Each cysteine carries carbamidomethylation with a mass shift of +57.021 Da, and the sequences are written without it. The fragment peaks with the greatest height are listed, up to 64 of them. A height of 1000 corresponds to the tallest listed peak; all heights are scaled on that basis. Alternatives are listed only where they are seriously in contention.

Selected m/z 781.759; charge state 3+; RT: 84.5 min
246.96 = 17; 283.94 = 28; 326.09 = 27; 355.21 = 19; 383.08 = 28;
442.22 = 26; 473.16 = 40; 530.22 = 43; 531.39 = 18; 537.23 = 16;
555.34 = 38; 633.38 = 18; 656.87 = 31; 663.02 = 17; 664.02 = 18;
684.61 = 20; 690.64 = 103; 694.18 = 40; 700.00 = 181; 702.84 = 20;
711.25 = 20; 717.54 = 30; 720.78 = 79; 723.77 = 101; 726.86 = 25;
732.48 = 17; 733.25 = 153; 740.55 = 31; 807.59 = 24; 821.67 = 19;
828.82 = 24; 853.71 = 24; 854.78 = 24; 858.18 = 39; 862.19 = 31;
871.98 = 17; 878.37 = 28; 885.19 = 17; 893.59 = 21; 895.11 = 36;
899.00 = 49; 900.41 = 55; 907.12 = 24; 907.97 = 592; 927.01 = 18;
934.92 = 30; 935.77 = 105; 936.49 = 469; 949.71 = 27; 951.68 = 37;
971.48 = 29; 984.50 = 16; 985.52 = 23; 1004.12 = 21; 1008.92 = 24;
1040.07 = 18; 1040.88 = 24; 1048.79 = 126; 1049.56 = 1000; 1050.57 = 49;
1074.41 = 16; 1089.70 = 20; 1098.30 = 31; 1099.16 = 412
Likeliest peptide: LSKLLGKPVKFLDDCVGPEVE (very strong)
Modified residues: only the fixed ones
Molecular formula: C106H175N25O32S
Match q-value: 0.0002
Source protein: Phosphoglycerate kinase (pgk1, O60101)
Location: 84-104
Taxon: Schizosaccharomyces pombe
Neutral mass: 2342.255 Da
Stretches of unproven order: L1-L4, G6-K7, P8-V16, P18-E19, V20-E21
Explained peaks:
- b4, 442.22
- y4, 473.16
- y5, 530.22
- y5 isotope, 531.39
- b5, 555.34
- b19^3+, 700.00
- b7, 740.55
- y16^2+, 895.11
- b16^2+, 907.97
- b17^2+, 935.77
- y17^2+, 951.68
- b19^2+, 1049.56

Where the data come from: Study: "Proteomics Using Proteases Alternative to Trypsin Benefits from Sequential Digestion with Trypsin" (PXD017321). Organism: Schizosaccharomyces pombe OY26. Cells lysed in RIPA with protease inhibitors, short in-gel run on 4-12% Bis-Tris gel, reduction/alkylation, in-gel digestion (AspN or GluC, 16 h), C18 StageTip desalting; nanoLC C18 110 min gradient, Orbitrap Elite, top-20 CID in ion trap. Recorded for this sample: strain: oy26; material: whole cell lysate; extract: in-gel digest with GluC. Digestion enzyme: Glu-C. How were the spectra acquired? On LTQ Orbitrap Elite, using CID. Fragments were measured at unit resolution, so match them within 0.5 m/z.